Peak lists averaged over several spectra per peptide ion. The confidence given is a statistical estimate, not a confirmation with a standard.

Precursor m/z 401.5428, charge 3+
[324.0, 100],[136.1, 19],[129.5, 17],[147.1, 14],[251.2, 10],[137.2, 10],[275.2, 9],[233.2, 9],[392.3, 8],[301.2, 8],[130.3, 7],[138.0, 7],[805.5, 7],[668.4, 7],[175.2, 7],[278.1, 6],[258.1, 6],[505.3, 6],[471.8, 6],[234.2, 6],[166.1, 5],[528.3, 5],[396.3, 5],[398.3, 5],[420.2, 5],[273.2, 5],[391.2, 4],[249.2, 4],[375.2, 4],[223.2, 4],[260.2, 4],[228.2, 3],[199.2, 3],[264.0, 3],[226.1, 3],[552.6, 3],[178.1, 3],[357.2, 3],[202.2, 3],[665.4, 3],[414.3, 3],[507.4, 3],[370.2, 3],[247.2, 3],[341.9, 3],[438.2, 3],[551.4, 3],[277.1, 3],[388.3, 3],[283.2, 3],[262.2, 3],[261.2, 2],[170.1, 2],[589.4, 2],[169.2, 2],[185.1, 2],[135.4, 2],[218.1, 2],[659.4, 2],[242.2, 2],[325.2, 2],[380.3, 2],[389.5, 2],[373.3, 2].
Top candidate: FLHHYINMK
Estimated probability: 99%
Matched intensity: 25%; Bonds covered: 8 of 8; Residues the ladder does not order: none
Peak identities: {"Y immonium": 136.1, "y1": 147.1, "a2": 233.2, "y2": 278.1, "a3": 370.2, "y3-17": 375.2, "b3-18": 380.3, "y3": 392.3, "b3": 398.3, "y7^2+": 471.8, "y4": 505.3, "y8^2+": 528.3, "y5": 668.4, "y6": 805.5}

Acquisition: The sample was taken from Zea mays. The fragments were produced by HCD. Fragment m/z values are accurate only to about 0.5.